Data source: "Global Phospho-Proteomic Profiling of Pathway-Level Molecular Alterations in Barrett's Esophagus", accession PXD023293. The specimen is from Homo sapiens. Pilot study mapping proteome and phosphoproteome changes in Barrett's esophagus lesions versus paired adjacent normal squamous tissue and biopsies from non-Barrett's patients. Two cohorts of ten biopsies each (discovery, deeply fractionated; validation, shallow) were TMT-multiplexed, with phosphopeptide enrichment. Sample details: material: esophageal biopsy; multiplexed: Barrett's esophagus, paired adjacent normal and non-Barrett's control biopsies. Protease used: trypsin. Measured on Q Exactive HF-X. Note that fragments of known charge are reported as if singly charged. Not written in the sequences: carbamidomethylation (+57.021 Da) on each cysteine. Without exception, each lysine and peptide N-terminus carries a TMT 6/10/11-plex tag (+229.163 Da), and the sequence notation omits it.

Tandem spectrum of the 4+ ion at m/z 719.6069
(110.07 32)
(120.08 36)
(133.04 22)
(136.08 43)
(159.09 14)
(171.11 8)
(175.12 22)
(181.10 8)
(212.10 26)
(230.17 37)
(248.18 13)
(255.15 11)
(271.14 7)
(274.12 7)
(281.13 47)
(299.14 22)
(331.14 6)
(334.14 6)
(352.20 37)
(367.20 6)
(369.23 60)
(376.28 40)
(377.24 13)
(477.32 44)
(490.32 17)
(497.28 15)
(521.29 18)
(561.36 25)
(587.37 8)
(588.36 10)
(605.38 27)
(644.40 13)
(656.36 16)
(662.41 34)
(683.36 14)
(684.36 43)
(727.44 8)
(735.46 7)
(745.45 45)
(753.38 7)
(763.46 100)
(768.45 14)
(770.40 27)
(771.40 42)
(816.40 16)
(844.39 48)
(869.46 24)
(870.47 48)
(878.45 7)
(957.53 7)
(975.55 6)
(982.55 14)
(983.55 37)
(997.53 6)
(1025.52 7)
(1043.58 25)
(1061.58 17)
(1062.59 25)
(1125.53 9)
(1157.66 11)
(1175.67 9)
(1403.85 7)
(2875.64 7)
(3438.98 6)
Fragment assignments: b(5) = 844.39, y(2) = 477.32, imm. Y = 136.08, b(4) = 684.36, y(1) = 376.28, intact tag = 230.17, imm. F = 120.08, y(3) = 605.38, imm. C(cam) = 133.04, b(3) = 521.29, a(5) = 816.40, a(4) = 656.36, y(4) = 768.45, b(1) = 377.24, y(3)-NH3 = 588.36, b(8)-H2O = 1125.53, y(3)-H2O = 587.37, ADF internal = 334.14, CGI internal = 331.14
Best hit: FGSYCPTTCGIADFLSTYQTK (90%)
Mods: only the fixed ones
Precursor mass error: +0.4 ppm
Cleavages seen: 8 of 20
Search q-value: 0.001
Protein match: Fibrinogen gamma chain (FGG, P02679)
Protein positions: 41-61
Organism: Homo sapiens
Residues the ladder does not order: G2-S3, P6-T17